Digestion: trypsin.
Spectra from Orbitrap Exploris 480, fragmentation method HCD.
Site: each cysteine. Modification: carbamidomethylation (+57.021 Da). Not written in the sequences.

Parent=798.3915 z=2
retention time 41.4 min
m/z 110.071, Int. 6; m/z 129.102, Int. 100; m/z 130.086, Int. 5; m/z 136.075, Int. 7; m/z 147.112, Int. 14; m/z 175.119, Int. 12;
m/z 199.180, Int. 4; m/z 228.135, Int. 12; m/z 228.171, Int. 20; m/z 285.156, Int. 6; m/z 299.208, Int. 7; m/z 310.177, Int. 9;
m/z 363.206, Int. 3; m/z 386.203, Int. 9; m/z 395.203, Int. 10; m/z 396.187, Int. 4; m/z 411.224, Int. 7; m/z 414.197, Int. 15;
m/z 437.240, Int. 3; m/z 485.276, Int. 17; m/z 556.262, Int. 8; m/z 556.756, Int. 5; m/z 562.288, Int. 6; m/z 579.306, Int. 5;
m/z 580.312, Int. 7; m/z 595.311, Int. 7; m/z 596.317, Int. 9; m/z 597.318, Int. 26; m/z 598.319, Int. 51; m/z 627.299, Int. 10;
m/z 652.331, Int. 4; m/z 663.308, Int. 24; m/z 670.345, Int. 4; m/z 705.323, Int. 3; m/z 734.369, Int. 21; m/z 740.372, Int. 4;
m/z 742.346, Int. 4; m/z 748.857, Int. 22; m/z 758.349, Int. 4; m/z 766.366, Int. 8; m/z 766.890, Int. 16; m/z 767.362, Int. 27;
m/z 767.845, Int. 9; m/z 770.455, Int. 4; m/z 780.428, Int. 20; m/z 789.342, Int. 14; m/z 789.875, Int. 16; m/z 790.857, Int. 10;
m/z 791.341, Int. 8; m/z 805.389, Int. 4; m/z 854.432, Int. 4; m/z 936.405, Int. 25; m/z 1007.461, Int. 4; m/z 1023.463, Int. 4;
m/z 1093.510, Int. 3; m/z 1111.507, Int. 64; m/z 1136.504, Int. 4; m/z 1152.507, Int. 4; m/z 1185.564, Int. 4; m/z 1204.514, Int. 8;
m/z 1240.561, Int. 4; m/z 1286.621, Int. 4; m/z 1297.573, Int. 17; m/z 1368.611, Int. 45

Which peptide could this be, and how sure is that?
VKAGEPCNLSETYK
P(correct): 99%
Alternatives: none close

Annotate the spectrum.
129.102 -> y1-H2O, 130.086 -> y1-NH3, 136.075 -> imm. Y, 147.112 -> y1, 228.171 -> b2, 299.208 -> b3, 310.177 -> y2, 386.203 -> int KAGE, 411.224 -> y3, 485.276 -> b5, 556.262 -> y9++, 627.299 -> y5, 740.372 -> y6, 742.346 -> b7, 748.857 -> y13++, 789.875 -> precursor-NH3++, 854.432 -> y7, 1093.510 -> y9-H2O, 1111.507 -> y9, 1185.564 -> b11, 1240.561 -> y10, 1286.621 -> b12, 1297.573 -> y11, 1368.611 -> y12

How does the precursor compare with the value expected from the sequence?
Computed m/z 798.3903, giving +1.5 ppm error.

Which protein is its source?
DUF3805 domain-containing protein (DWX27_18700, A0AAQ0LK92, Bacteroides intestinalis), residues 252 to 265 (shared; other genes: 2).